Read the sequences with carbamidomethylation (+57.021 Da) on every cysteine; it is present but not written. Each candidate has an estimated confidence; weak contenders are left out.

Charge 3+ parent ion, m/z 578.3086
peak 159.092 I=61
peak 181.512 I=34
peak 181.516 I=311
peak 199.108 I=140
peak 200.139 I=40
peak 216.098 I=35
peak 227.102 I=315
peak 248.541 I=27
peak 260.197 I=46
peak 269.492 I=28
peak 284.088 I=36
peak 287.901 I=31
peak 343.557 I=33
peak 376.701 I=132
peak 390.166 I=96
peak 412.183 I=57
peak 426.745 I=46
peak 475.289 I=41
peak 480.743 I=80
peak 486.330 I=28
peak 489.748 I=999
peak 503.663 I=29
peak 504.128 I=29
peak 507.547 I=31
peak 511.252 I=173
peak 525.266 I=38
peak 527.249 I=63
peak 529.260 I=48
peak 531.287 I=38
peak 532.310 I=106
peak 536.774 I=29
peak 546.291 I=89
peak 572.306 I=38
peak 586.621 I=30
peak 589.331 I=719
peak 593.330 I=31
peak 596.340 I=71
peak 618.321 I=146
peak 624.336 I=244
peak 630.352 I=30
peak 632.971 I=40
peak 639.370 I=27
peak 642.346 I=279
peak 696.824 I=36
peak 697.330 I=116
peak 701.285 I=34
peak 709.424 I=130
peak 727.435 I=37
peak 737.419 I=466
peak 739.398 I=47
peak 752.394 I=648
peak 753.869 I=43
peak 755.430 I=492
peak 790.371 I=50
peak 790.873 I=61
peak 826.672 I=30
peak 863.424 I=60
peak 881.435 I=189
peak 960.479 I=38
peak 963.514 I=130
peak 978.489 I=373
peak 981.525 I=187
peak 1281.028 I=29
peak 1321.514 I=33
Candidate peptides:
- EGDKVLLPEYGGSQIK: 99%
PTMs: none
Elemental formula: C77H125N19O26
Calculated monoisotopic mass: 1731.9043 Da
Share of listed intensity explained: 78%
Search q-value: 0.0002
Protein match: Protein groES (CHLRE_03g178450v5, A8IDN1)
Organism: Chlamydomonas reinhardtii
Neutral mass: 1731.904 Da
Stretches of unproven order: E1-V5, S13-Q14, I15-K16
Ion assignments: 199.108 = int. PE-CO | 216.098 = int. SQ | 227.102 = int. PE | 260.197 = y2+ | 284.088 = b3-H2O+ | 376.701 = y7++ | 390.166 = int. PEY | 412.183 = b4-H2O+ | 426.745 = b8++ | 475.289 = y4+ | 480.743 = y9-H2O++ | 489.748 = y9++ | 511.252 = b5-H2O+ | 529.260 = b5+ | 532.310 = y5+ | 546.291 = y10++ | 572.306 = p-H2O+++ | 589.331 = y6+ | 624.336 = b6-H2O+ | 642.346 = b6+ | 727.435 = a7+ | 737.419 = b7-H2O+ | 752.394 = y7+ | 755.430 = b7+ | 863.424 = y8-H2O+ | 881.435 = y8+ | 960.479 = y9-H2O+ | 963.514 = b9-H2O+ | 978.489 = y9+ | 981.525 = b9+

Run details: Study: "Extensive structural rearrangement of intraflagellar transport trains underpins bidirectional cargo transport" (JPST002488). This sample is of Chlamydomonas reinhardtii origin. Recorded for this sample: strain: CC-4422 (dhc1b-3, mt+); genotype: dhc1b-3 temperature-sensitive dynein-2 heavy chain mutant; material: cilia; treatment: 34 °C for 10 hours, in situ DSSO cross-linking; medium: Tris-acetate-phosphate (TAP); extract: DSSO cross-linked peptides, size exclusion chromatography fraction; fraction: SEC C4. The peptides result from digestion with trypsin. Spectra were acquired on Orbitrap Eclipse.